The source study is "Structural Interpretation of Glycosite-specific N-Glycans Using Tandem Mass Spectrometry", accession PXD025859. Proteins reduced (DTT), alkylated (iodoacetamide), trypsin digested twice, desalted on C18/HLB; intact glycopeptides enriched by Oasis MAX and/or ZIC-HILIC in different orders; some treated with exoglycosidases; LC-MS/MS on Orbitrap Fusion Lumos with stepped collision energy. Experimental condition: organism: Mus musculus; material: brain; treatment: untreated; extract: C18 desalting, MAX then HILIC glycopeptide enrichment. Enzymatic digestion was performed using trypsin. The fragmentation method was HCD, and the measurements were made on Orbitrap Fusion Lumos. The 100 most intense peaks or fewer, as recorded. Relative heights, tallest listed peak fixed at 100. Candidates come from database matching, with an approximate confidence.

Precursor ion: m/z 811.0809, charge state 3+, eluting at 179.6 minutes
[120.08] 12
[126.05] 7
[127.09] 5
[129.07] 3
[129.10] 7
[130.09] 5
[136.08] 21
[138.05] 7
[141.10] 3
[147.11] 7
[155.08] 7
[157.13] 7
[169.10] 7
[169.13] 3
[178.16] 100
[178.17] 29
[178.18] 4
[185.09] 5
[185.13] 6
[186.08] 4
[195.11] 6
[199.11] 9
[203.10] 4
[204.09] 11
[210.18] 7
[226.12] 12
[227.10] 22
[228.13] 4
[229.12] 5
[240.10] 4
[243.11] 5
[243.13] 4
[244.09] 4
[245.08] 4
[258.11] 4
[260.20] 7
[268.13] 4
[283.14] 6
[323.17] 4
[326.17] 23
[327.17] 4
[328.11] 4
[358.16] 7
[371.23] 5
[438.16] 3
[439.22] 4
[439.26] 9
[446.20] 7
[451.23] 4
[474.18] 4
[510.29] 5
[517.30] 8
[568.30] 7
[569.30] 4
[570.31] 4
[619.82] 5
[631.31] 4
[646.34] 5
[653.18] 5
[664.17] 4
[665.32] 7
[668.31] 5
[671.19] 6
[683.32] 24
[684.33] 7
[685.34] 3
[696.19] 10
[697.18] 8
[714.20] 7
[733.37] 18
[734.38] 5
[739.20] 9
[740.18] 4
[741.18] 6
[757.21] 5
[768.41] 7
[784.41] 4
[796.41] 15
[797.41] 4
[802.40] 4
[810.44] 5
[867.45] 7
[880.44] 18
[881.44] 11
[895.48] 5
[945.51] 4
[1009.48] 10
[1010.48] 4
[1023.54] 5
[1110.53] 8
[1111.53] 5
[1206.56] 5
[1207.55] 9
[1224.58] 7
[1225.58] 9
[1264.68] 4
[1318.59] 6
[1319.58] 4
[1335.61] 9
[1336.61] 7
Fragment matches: internal PEVLED at 683.32; internal PEV at 326.17; y_6 at 733.37; y_7 at 880.44; imm(F) at 120.08; y_7 iso1 at 881.44; y_8 at 1009.48; y_10 iso1 at 1225.58; y_10-NH3 at 1207.55; y_11-NH3 at 1335.61; internal PEVL at 439.26; y_9 at 1110.53; y_4 at 517.30; internal PEVLE at 568.30; y_10 at 1224.58; y_11-NH3 iso1 at 1336.61; y_1 at 147.11; a_2 at 157.13; b_8 at 867.45; y_2 at 260.20; internal PEVLED iso1 at 684.33; internal LED at 358.16; y_1-H2O at 129.10; b_2 at 185.13; y_9 iso1 at 1111.53; y_3-H2O at 371.23; y_11-NH3++ at 668.31; y_10-H2O at 1206.56; y_5 at 646.34; y_1-NH3 at 130.09; y_6 iso1 at 734.38; b_5 at 510.29; internal PEVLE iso1 at 569.30; internal SEQE at 474.18; internal PEV iso1 at 327.17; y_8 iso1 at 1010.48; internal PEVLED iso2 at 685.34
Sequence: LAPEVLEDLVQNTEFSEQELK, 99%
Theoretical neutral mass: 2430.2166 Da | Precursor error: +1.8 ppm | Intensity explained: 38% | Neutral mass: 2430.221 Da | Order taken from the database: L1-A2, P3-V5, L6-D8, L9-Q11, Q18-E19